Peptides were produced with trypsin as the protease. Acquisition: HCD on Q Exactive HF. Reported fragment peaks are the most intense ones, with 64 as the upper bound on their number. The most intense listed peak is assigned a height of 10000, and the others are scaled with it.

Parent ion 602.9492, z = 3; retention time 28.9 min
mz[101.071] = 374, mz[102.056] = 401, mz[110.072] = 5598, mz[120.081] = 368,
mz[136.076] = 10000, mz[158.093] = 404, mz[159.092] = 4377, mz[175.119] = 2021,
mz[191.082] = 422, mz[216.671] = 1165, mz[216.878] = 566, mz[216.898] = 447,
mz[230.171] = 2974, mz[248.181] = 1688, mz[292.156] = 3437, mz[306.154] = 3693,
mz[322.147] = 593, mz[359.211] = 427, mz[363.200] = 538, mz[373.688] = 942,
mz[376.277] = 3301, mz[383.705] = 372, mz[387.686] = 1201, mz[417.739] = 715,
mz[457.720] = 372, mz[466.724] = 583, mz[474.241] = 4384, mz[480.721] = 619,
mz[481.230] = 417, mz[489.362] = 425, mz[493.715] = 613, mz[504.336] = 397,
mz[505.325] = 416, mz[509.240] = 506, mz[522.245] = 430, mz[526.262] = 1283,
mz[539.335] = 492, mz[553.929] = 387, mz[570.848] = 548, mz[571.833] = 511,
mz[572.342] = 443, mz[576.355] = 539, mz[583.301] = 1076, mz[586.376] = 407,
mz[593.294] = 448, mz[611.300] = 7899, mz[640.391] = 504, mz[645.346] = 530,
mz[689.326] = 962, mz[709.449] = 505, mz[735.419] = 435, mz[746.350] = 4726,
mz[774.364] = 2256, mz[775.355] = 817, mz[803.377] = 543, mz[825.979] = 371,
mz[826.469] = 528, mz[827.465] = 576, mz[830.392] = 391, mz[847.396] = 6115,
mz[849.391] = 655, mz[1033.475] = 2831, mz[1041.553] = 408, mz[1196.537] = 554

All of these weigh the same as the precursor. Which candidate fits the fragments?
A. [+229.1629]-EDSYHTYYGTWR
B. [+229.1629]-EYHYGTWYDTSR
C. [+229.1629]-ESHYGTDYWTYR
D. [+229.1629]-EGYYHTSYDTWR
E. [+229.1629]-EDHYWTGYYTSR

Answer: E

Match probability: 99%
Fragment matches:
* 102.056 = immonium E
* 110.072 = immonium H
* 136.076 = immonium Y
* 158.093 = y1-NH3
* 159.092 = immonium W
* 175.119 = y1
* 230.171 = cleaved tag
* 306.154 = b3++
* 359.211 = b1
* 363.200 = y3
* 387.686 = b4++
* 474.241 = b2
* 480.721 = b5++
* 509.240 = y4-NH3
* 522.245 = b6-H2O++
* 526.262 = y4
* 583.301 = a3
* 593.294 = b3-H2O
* 611.300 = b3
* 689.326 = y5
* 746.350 = y6
* 774.364 = b4
* 847.396 = y7
* 1033.475 = y8
* 1196.537 = y9